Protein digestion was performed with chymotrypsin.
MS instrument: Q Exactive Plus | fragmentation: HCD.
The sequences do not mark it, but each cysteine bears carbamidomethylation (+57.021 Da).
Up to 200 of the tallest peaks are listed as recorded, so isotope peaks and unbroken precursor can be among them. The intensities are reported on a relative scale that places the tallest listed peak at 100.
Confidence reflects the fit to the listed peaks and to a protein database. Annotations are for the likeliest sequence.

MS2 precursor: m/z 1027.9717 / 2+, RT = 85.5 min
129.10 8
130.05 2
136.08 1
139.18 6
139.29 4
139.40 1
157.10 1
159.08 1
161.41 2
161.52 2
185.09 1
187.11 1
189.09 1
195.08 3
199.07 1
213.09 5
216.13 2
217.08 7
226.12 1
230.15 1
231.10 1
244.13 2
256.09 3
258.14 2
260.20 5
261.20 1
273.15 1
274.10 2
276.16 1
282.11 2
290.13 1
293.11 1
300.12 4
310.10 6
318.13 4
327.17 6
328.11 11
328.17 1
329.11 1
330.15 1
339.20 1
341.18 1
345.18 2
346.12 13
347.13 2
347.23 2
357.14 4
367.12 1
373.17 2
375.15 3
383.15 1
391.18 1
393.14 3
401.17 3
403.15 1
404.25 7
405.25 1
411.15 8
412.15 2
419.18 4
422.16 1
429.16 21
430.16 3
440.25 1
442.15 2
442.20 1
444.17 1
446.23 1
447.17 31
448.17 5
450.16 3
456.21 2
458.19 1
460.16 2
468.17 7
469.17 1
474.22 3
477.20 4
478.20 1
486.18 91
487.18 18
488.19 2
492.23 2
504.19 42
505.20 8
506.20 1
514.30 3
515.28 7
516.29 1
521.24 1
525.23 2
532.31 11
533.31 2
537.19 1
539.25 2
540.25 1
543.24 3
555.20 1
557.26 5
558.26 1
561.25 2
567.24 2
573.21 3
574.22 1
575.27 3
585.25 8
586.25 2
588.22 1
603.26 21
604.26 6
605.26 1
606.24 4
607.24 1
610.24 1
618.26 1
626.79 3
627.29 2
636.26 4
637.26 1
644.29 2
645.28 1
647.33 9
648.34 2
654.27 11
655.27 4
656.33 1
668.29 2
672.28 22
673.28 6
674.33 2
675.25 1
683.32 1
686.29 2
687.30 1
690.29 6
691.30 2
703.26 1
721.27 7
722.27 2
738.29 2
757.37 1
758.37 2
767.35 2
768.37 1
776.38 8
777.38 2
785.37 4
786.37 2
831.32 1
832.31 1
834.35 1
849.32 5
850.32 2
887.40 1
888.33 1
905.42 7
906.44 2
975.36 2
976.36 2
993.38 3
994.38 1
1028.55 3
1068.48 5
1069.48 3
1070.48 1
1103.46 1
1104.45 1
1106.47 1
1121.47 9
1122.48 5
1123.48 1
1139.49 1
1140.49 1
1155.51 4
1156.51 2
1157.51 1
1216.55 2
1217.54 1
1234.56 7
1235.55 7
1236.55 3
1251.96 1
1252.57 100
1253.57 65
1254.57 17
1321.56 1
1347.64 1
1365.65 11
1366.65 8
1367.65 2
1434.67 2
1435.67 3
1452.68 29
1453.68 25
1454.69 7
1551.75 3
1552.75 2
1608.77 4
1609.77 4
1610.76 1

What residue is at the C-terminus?
Leucine or isoleucine [L/I].

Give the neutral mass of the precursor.
By the relation M = (m/z − 1.00728) × 2, M is 2053.929 Da.

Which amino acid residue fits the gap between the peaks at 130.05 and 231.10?
The gap is 101.05, which matches threonine (T), residue mass 101.05.

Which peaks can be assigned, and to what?
129.10 is GV-CO internal; 130.05 is b1; 136.08 is imm(Y); 157.10 is GV internal; 159.08 is TG internal; 185.09 is PS internal; 187.11 is VS internal; 189.09 is TD-CO internal; 199.07 is TD-H2O internal; 213.09 is b2-H2O; 216.13 is SK internal; 217.08 is TD internal; 226.12 is GVS-H2O internal; 231.10 is b2; 244.13 is GVS internal; 256.09 is DTG-H2O internal; 258.14 is TGV internal; 260.20 is y2; 261.20 is y2 M+1; 273.15 is GSK internal; 274.10 is DTG internal; 293.11 is YE internal; 318.13 is a3; 328.11 is b3-H2O; 329.11 is b3-H2O M+1; 345.18 is TGVS internal; 346.12 is b3; 347.13 is b3 M+1; 347.23 is y3; 373.17 is DTGV internal; 375.15 is TDTG internal; 404.25 is y4; 405.25 is y4 M+1; 419.18 is a4; 422.16 is YEE internal; 429.16 is b4-H2O; 430.16 is b4-H2O M+1; 447.17 is b4; 448.17 is b4 M+1; 477.20 is PSYE internal; 478.20 is PSYE internal M+1; 486.18 is b5-H2O; 487.18 is b5-H2O M+1; 488.19 is b5-H2O M+2; 504.19 is b5; 505.20 is b5 M+1; 506.20 is b5 M+2; 514.30 is y5-H2O; 515.28 is y5-NH3; 532.31 is y5; 533.31 is y5 M+1; 575.27 is a6; 585.25 is b6-H2O; 586.25 is b6-H2O M+1; 603.26 is b6; 604.26 is b6 M+1; 605.26 is b6 M+2; 606.24 is PSYEE internal; 607.24 is PSYEE internal M+1; 626.79 is y11 2+; 627.29 is y11 2+ M+1; 647.33 is y6; 648.34 is y6 M+1; 672.28 is b7-H2O; 673.28 is b7-H2O M+1; 674.33 is y12-H2O 2+; 683.32 is y12 2+; 690.29 is b7; 691.30 is b7 M+1; 721.27 is PSYEED internal; 722.27 is PSYEED internal M+1; 758.37 is y7-H2O; 776.38 is y7; 777.38 is y7 M+1; 785.37 is b8-H2O; 786.37 is b8-H2O M+1; 887.40 is y8-H2O; 905.42 is y8; 1068.48 is y9; 1069.48 is y9 M+1; 1070.48 is y9 M+2; 1155.51 is y10; 1156.51 is y10 M+1; 1157.51 is y10 M+2; 1234.56 is y11-H2O; 1235.55 is y11-H2O M+1; 1236.55 is y11-H2O M+2; 1252.57 is y11; 1253.57 is y11 M+1; 1254.57 is y11 M+2; 1347.64 is y12-H2O; 1365.65 is y12; 1366.65 is y12 M+1; 1367.65 is y12 M+2; 1434.67 is y13-H2O; 1435.67 is y13-H2O M+1; 1452.68 is y13; 1453.68 is y13 M+1; 1454.69 is y13 M+2; 1551.75 is y14; 1552.75 is y14 M+1; 1608.77 is y15; 1609.77 is y15 M+1

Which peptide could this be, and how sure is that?
(+42.01)-STDTGVSLPSYEEDQGSKL, 0.99